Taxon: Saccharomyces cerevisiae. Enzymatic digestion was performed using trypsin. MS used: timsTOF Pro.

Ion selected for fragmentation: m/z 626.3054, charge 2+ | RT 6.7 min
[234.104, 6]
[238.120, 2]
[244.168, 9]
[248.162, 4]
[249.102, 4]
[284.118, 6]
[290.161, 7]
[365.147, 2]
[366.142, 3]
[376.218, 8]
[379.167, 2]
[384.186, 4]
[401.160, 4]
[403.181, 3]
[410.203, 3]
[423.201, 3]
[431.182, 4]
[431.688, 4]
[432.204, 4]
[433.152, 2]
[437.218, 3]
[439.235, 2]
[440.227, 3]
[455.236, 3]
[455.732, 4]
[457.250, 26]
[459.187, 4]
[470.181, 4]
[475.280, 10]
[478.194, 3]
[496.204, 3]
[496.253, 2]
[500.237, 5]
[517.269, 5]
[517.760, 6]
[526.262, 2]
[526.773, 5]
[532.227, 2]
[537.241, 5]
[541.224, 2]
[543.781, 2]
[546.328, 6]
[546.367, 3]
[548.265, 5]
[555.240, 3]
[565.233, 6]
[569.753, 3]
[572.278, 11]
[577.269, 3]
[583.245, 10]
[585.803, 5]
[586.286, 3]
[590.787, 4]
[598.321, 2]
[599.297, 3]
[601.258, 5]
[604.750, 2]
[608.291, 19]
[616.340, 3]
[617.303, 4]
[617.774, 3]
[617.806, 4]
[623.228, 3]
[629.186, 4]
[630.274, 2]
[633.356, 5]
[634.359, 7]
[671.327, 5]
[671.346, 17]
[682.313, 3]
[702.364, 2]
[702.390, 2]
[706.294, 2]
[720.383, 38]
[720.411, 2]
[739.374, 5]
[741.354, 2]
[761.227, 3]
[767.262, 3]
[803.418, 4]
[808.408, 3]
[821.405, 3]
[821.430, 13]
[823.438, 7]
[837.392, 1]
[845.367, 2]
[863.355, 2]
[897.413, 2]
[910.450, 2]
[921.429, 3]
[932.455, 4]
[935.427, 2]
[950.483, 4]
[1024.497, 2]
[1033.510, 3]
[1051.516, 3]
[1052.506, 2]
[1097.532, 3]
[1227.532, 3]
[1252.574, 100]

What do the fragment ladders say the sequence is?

The precursor has m/z 626.3054 and charge 2+, which gives a neutral mass of 1250.596 Da.

Start at 19.018 (water plus a proton) and follow the y series from the C-terminus:
y2 248.162: +229.144 = a gap (could be K + T, in either order)
y3 376.218: +128.056 = Q
y4 475.280: +99.062 = V
y5 546.328: +71.048 = A
y6 633.356: +87.028 = S
y7 720.383: +87.027 = S
y8 821.430: +101.047 = T
y9 950.483: +129.053 = E
y10 1051.516: +101.033 = T
Remaining mass between the last y ion and MH+: 200.09 = a gap (could be A + E, in either order)

b series from the N-terminal end, starting value H+ (1.007):
b? 431.182: +430.175 = a gap that this step does not resolve
b? 532.227: +101.045 = T
b? 706.294: +174.067 = possibly S + S

Putting the steps together: <200.09>TETSSAVQ<229.144>. This is not a full sequence.

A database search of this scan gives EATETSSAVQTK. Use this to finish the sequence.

200.09: EA, 200.080 by calculation
229.144: TK, 229.143 by calculation
Total: 1250.599 Da calculated, 1250.596 Da from the precursor.

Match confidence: very strong
Ions assigned: 248.162 (y2+), 376.218 (y3+), 403.181 (a4+), 431.182 (b4+), 475.280 (y4+), 517.269 (y10-H2O++), 517.760 (y10-NH3++), 526.262 (y10++), 532.227 (b5+), 546.328 (y5+), 601.258 (b6-H2O+), 616.340 (y6-NH3+), 617.303 (p-H2O++), 617.806 (p-H2O++ 13C), 633.356 (y6+), 702.390 (y7-H2O+), 706.294 (b7+), 720.383 (y7+), 803.418 (y8-H2O+), 821.430 (y8+), 932.455 (y9-H2O+), 950.483 (y9+), 1033.510 (y10-H2O+), 1051.516 (y10+)